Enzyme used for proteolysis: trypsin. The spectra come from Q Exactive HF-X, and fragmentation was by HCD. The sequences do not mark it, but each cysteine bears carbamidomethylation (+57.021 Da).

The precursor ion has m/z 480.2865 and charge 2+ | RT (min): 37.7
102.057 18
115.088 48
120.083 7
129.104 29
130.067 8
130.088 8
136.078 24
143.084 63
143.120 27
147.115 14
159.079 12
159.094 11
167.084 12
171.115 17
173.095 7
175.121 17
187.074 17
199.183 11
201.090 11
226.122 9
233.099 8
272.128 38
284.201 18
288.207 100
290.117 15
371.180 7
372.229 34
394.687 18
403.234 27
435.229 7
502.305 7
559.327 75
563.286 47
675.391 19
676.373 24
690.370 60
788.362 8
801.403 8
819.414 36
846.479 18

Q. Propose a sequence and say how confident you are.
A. IGLIGASGSGK (almost certain)

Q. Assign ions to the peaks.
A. 129.104 y1-H2O | 130.088 y1-NH3 | 143.120 a2 | 147.115 y1 | 171.115 b2 | 284.201 b3 | 435.229 y5 | 563.286 y7 | 676.373 y8 | 846.479 y10
Probably mixed in: AAEMGVDIR, charge 2, m/z 481.25; its peaks: 143.084 b2 | 175.121 y1 | 272.128 b3 | 288.207 y2 | 403.234 y3 | 502.305 y4 | 559.327 y5 | 690.370 y6 | 819.414 y7